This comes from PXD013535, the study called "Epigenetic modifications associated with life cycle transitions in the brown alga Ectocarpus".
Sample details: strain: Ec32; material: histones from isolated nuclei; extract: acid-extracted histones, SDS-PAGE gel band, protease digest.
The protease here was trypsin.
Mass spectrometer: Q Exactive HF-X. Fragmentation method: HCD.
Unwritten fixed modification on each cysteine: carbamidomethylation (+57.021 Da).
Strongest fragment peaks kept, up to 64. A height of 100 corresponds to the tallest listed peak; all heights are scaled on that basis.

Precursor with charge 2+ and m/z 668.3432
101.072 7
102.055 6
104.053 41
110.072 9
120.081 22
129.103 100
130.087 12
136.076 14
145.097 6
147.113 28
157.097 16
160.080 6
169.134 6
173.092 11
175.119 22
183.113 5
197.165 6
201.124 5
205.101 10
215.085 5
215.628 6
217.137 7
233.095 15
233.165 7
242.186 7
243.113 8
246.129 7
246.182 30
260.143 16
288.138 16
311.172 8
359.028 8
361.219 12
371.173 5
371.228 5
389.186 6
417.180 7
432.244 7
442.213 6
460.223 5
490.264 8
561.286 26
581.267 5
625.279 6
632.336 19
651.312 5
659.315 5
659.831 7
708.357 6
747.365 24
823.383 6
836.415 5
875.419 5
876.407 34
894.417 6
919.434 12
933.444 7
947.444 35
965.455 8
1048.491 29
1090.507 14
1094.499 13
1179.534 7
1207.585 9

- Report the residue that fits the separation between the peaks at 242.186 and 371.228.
  Subtraction gives 129.042, which matches the residue mass of glutamate (E) (129.043).

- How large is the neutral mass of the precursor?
  The expression (m/z − 1.00728) × 2 evaluates to 1334.672 Da.

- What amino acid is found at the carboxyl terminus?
  It is lysine (K).

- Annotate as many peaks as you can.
  129.103,y1-H2O
947.444,y9-H2O
876.407,y8-H2O
246.182,y2
147.113,y1
561.286,y5
120.081,immonium F
1090.507,b10
1094.499,y10
130.087,y1-NH3
1207.585,y11
965.455,y9
242.186,b2
659.831,parent-NH3 2+
432.244,y4
823.383,y7
894.417,y8
102.055,immonium E
708.357,y6
371.228,b3

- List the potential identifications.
  KLEAADFEADVK (firm, 99%)
Apparently also in the isolation window: GVMTAEDAAESVR, 2+, precursor 668.32. Ions: b2 157.097, y1 175.119, b3 288.138, y3 361.219, b4 389.186, b5 460.223, y4 490.264, y6 632.336, y7 747.365, y10 1048.491, y11 1179.534